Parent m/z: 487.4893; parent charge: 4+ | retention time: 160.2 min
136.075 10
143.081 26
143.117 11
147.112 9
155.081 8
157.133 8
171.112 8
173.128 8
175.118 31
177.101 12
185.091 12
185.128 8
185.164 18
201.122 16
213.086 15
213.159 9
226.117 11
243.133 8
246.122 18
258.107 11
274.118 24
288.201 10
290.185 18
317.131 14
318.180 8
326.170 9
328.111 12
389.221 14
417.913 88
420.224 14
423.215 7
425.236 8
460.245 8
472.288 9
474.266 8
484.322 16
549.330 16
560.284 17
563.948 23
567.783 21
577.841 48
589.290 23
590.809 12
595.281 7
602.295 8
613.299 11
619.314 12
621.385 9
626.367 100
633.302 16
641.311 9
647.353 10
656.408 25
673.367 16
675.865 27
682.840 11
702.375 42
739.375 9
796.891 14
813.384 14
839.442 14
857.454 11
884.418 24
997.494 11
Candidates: {"AADPDLVMHLAAESHVDR": 0.99}
Precursor mass error: -1.8 ppm
Explained intensity: 25%
Cleavages seen: 12 of 17
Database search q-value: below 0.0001
Residues the ladder does not order: A12-E13, S14-D17
Peak assignments:
b2: 143.08
y1: 175.12
b3: 258.11
internal PDL: 326.17
internal DPD: 328.11
y15++++: 423.22
internal PDLV: 425.24
y15+++: 563.95
b11++: 567.78
y16+++: 602.30
y5: 613.30
y11++: 633.30
y12++: 682.84
y13++: 739.38
y14++: 796.89
b8: 813.38
y8: 884.42
y9: 997.49

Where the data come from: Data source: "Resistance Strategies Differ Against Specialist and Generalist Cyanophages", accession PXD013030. Sample conditions: organism: Synechococcus; treatment: cyanophage infection. Digestion protease: trypsin. How were the spectra acquired? On Q Exactive, using HCD.